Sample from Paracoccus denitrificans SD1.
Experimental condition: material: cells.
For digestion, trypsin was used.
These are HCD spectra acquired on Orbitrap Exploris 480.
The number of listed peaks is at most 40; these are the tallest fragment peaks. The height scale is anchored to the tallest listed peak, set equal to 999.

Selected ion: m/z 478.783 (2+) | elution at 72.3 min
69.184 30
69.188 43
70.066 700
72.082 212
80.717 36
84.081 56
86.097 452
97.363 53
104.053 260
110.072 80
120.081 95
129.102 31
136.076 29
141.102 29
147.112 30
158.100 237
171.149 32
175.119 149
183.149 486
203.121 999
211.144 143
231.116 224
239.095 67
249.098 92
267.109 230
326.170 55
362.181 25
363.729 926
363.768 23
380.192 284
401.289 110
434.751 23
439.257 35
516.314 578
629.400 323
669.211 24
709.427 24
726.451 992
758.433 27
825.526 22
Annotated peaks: 70.066 [imm. P], 72.082 [imm. V], 86.097 [imm. L/I], 104.053 [imm. M], 175.119 [y1], 183.149 [PI-CO internal], 203.121 [a2], 211.144 [PI internal], 231.116 [b2], 326.170 [PID internal], 363.729 [y6²⁺], 401.289 [y3], 439.257 [PIDI internal], 516.314 [y4], 629.400 [y5], 709.427 [y6-NH3], 726.451 [y6], 825.526 [y7]
ID: MVPIDILR
Reliability: firm, 99%
Modified residues: none | Elemental formula: C43H77N11O11S | Theoretical neutral mass: 955.5525 Da | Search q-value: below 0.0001